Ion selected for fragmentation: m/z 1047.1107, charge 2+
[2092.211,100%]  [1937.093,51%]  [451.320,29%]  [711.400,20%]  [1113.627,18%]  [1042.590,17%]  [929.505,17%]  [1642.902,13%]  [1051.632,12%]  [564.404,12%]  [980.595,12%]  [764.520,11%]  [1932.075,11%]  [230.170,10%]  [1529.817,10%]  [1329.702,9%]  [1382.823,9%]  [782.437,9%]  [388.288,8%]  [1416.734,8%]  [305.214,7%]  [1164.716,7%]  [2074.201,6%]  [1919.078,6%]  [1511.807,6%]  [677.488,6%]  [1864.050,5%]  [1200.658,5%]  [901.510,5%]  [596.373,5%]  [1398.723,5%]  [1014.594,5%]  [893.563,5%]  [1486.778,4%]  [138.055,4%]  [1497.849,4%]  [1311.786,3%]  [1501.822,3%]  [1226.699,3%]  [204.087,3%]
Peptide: K[+304.2071]YDAFLASESLIK[+304.2071] 90%; else [+304.2071]-KYDAFLASESLIK[+304.2071] 5%
Mods: a TMTpro tag on K1 and a TMTpro tag on K13
Explained intensity: 56%
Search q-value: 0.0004
Observed mass: 2092.207 Da
Residues the ladder does not order: K1-Y2
Peaks accounted for under the best match:
cleaved tag 305.21
y1 451.32
y2 564.40
b2 596.37
y3 677.49
b3 711.40
y4 764.52
b4 782.44
y5 893.56
a5 901.51
b5 929.51
y6 980.60
a6 1014.59
b6 1042.59
y7 1051.63
b7 1113.63
y8 1164.72
b8 1200.66
y9 1311.79
b9 1329.70
y10 1382.82
b10-H2O 1398.72
b10 1416.73
y11 1497.85
a11 1501.82
b11-H2O 1511.81
b11 1529.82
b12 1642.90

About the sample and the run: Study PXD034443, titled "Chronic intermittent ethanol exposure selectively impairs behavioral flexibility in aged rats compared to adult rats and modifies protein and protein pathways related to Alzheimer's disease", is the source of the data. Organism: Rattus norvegicus. Sample conditions: material: hippocampus; time: young adult (8 weeks old at start); tmt mix: ethanol gavage and water gavage rats; fraction: 6. The protease here was trypsin. Instrument: Q Exactive HF.